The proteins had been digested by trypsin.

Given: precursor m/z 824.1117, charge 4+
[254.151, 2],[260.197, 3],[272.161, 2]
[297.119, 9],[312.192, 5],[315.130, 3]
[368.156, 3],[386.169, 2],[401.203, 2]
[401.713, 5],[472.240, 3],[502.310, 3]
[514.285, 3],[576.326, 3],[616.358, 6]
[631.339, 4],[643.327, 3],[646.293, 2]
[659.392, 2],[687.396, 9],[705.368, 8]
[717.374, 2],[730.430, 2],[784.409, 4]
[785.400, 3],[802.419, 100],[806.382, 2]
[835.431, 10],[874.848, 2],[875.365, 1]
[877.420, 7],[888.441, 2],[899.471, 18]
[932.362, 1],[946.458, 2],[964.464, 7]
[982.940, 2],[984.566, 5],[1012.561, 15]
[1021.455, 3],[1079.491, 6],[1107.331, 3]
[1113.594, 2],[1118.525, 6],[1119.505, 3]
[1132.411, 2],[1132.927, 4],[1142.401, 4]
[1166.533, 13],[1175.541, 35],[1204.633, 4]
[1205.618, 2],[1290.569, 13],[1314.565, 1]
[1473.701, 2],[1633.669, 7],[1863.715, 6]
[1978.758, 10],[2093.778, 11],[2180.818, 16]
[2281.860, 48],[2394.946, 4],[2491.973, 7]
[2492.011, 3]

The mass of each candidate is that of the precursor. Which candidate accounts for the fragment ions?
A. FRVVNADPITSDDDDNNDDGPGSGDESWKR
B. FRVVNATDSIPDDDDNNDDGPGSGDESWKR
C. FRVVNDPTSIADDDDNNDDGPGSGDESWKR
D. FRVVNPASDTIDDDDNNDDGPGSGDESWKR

Answer: A
b and y ions matched: 26 for A, 17 for B, 16 for C and 16 for D.

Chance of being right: 0.99
Peak annotations:
mz,ion
802.419,b7+
2281.860,y21+
1175.541,y11+
899.471,b8+
2180.818,y20+
1012.561,b9+
1290.569,y12+
2093.778,y19+
1978.758,y18+
687.396,b6+
705.368,y5+
877.420,y7+
964.464,y8+
1633.669,y15+
1118.525,y10+
616.358,b5+
1863.715,y17+
401.713,b7++
984.566,a9+
312.192,internal PIT
1132.927,y21-NH3++
784.409,b7-H2O+
2394.946,y22+
576.326,y4+
2492.011,y23+
502.310,b4+
785.400,b7-NH3+
1021.455,y9+
659.392,a6+
1132.411,y21-H2O++
874.848,y16++
1113.594,b10+
932.362,y17++